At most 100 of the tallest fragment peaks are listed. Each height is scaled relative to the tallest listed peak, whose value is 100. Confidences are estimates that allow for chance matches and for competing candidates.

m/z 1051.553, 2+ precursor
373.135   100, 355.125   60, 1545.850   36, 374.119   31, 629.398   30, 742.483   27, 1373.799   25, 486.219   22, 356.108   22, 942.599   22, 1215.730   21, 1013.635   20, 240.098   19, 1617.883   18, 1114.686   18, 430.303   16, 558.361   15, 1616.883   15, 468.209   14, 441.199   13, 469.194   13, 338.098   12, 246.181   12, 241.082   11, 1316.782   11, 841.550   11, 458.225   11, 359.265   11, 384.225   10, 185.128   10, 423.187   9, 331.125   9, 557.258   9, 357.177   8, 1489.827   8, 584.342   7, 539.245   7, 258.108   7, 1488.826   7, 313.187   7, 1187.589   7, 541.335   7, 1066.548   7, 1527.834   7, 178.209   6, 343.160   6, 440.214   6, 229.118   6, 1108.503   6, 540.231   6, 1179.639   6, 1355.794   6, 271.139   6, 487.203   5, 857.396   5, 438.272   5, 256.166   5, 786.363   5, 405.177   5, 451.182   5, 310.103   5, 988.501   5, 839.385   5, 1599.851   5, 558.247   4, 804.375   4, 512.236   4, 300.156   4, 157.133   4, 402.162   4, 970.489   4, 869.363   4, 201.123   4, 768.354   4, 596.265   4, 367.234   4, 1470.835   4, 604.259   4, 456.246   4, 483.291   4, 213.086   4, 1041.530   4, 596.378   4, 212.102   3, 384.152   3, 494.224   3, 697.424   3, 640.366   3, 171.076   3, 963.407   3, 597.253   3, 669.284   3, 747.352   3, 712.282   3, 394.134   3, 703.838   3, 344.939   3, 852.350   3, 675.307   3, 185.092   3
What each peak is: none
Ranked matches: unassigned
Measured neutral mass: 2101.091 Da

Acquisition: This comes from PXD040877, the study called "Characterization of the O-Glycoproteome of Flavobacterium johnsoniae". The specimen is from Flavobacterium johnsoniae UW101. Conditions of this sample: strain: UW101; extract: SDS-PAGE gel bands, trypsin digest. Proteolysis was carried out with trypsin. MS used: Orbitrap Fusion Lumos.